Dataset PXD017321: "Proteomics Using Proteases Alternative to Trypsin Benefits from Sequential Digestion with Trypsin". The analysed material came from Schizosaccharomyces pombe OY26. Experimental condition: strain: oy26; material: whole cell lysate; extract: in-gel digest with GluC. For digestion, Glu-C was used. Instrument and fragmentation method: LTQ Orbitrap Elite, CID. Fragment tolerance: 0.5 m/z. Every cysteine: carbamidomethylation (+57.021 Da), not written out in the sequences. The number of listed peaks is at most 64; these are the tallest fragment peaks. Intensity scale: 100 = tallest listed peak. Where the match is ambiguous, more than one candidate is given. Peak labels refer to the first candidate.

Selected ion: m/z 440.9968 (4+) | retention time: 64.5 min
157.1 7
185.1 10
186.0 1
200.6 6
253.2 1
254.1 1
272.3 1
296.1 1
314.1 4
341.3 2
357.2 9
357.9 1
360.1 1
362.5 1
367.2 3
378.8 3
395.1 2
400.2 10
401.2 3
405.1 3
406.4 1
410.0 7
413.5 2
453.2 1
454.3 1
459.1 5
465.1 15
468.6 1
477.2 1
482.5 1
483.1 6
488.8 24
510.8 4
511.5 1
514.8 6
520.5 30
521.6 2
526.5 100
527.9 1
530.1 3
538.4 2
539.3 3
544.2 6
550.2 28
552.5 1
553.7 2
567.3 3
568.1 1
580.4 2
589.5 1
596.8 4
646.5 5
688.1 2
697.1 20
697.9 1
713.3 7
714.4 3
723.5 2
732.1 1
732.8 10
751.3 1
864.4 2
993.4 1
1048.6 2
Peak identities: 157.1 a2, 185.1 b2, 200.6 y3 2+, 357.2 y6 2+, 400.2 y3, 401.2 y3 iso1, 465.1 y12 3+, 488.8 y13 3+, 520.5 y14-H2O 3+, 526.5 y14 3+, 550.2 y15 3+, 596.8 y10 2+, 646.5 y11 2+, 697.1 y12 2+, 713.3 y6, 714.4 y6 iso1, 723.5 y13-H2O 2+, 732.8 y13 2+
Interpretation: LALATVDHNIPTDPRK
Est. probability: 99%
Mods: none
Chemical formula: C77H129N23O24
Error: +0.0 ppm
Explained intensity: 74%
Cleavages seen: 8 of 15
Protein: 3-isopropylmalate dehydratase (leu2, O14289)
Position in protein: 62-77
Organism: Schizosaccharomyces pombe
Residues the ladder does not order: D7-I10, P11-D13, P14-K16